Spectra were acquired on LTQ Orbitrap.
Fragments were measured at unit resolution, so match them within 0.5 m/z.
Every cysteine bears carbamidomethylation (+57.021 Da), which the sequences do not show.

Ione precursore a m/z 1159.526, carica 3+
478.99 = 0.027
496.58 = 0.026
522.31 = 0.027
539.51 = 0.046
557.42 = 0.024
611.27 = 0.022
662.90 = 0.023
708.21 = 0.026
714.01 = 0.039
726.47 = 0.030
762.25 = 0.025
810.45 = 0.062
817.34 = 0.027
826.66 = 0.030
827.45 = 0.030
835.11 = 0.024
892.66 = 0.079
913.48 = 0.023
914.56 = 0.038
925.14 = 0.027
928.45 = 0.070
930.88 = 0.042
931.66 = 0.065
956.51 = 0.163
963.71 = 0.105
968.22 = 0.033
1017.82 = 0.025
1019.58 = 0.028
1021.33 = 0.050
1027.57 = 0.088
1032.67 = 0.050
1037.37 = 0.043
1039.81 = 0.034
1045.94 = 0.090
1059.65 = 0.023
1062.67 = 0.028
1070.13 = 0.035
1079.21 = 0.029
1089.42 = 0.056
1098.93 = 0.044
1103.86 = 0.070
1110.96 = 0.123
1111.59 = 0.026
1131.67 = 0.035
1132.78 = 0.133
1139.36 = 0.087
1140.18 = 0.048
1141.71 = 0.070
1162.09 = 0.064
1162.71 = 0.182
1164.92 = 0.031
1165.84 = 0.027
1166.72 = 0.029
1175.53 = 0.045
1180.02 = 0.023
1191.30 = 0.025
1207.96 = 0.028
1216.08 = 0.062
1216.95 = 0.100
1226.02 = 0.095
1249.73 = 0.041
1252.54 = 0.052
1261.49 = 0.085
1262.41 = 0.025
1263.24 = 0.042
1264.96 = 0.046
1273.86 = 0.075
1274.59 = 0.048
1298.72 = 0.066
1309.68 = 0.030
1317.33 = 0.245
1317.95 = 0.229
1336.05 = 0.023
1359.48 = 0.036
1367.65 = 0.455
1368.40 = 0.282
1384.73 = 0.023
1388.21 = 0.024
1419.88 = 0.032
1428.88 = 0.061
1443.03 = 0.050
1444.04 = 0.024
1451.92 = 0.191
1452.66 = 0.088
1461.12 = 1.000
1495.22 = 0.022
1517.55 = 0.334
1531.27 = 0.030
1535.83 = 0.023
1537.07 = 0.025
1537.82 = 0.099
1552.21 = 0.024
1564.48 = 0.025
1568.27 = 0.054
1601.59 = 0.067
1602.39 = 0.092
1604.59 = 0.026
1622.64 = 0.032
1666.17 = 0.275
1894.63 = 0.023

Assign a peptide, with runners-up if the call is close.
1. DNLTLWTSDM(+15.99)QDDAADEIKEAAAPKPTEEQQ, very high, 99%

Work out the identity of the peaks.
956.51 → y8+
1027.57 → y9+
1298.72 → y12+
835.11 → y15++
892.66 → y16++
963.71 → y18++
1216.08 → y22++
1317.33 → y24++
1367.65 → y25++
1461.12 → y26++
1517.55 → y27++
1045.94 → y28+++
557.42 → b5+
1622.64 → b14+
1226.02 → b22++
1261.49 → b23++
1309.68 → b24++
1666.17 → b30++
1110.96 → b30+++
1451.92 → y26-H2O++
913.48 → b8-H2O+
1175.53 → b10-H2O+
1216.95 → b22-H2O++ or b22-NH3++

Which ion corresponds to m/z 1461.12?
Peak at m/z 1461.12, assigned y26++: the last 26 residues (WTSDMQDDAADEIKEAAAPKPTEEQQ), charge 2+.

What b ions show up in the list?
b5, b14, b22, b23, b24 and b30.